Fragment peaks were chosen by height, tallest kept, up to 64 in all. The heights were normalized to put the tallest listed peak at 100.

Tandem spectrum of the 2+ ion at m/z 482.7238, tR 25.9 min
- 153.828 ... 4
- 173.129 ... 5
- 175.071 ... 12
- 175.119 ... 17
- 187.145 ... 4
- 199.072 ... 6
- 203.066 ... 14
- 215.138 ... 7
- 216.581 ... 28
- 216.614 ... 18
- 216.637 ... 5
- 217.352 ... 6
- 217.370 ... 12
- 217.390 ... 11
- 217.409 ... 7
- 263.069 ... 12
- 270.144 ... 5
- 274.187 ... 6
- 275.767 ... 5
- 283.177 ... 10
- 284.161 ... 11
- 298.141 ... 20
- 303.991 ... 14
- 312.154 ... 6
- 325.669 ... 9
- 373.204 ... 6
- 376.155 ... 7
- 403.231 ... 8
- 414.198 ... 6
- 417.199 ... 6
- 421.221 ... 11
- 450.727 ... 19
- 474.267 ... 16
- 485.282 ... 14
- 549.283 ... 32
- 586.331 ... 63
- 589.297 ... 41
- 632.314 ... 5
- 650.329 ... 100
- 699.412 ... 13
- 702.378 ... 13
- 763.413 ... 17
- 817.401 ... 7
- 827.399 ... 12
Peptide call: M[+15.9949]DIDAVER, 99%
Modifications: oxidation on M1; Molecular formula: C38H65N11O16S; Calculated monoisotopic mass: 963.4331 Da; Precursor mass error: -0.1 ppm; Share of listed intensity explained: 23%; Cleavages seen: 6 of 7; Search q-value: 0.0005; Source protein: P-type phospholipid transporter (abca4b, F1R045); Protein positions: 573-580; Stretches of unproven order: V6-E7
Annotation:
- 153.828 ... 4 [unknown]
- 173.129 ... 5 [unknown]
- 175.071 ... 12 [unknown]
- 175.119 ... 17 [y1]
- 187.145 ... 4 [unknown]
- 199.072 ... 6 [b2-CH4SO]
- 203.066 ... 14 [unknown]
- 215.138 ... 7 [unknown]
- 216.581 ... 28 [unknown]
- 216.614 ... 18 [unknown]
- 216.637 ... 5 [unknown]
- 217.352 ... 6 [unknown]
- 217.370 ... 12 [unknown]
- 217.390 ... 11 [unknown]
- 217.409 ... 7 [unknown]
- 263.069 ... 12 [b2]
- 270.144 ... 5 [unknown]
- 274.187 ... 6 [unknown]
- 275.767 ... 5 [unknown]
- 283.177 ... 10 [unknown]
- 284.161 ... 11 [unknown]
- 298.141 ... 20 [unknown]
- 303.991 ... 14 [unknown]
- 312.154 ... 6 [b3-CH4SO]
- 325.669 ... 9 [unknown]
- 373.204 ... 6 [unknown]
- 376.155 ... 7 [b3]
- 403.231 ... 8 [y3]
- 414.198 ... 6 [unknown]
- 417.199 ... 6 [unknown]
- 421.221 ... 11 [unknown]
- 450.727 ... 19 [parent-CH4SO^2]
- 474.267 ... 16 [y4]
- 485.282 ... 14 [unknown]
- 549.283 ... 32 [unknown]
- 586.331 ... 63 [unknown]
- 589.297 ... 41 [y5]
- 632.314 ... 5 [unknown]
- 650.329 ... 100 [unknown]
- 699.412 ... 13 [unknown]
- 702.378 ... 13 [y6]
- 763.413 ... 17 [unknown]
- 817.401 ... 7 [y7]
- 827.399 ... 12 [unknown]
Likely also present: DSITQM[+15.9949]VR [z=2] - b2 203.066, y2 274.187, b4 417.199, y3 421.221, y4 549.283, y5 650.329, y6 763.413

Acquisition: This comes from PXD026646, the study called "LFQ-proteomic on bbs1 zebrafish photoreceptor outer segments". The sample material stems from Danio rerio. Conditions of this sample: material: photoreceptor outer segments (retina); genotype: wild type sibling; time: adult, 5 months; extract: sucrose gradient enriched outer segments. The proteins underwent trypsin digestion. MS/MS on Q Exactive HF, fragmentation by HCD.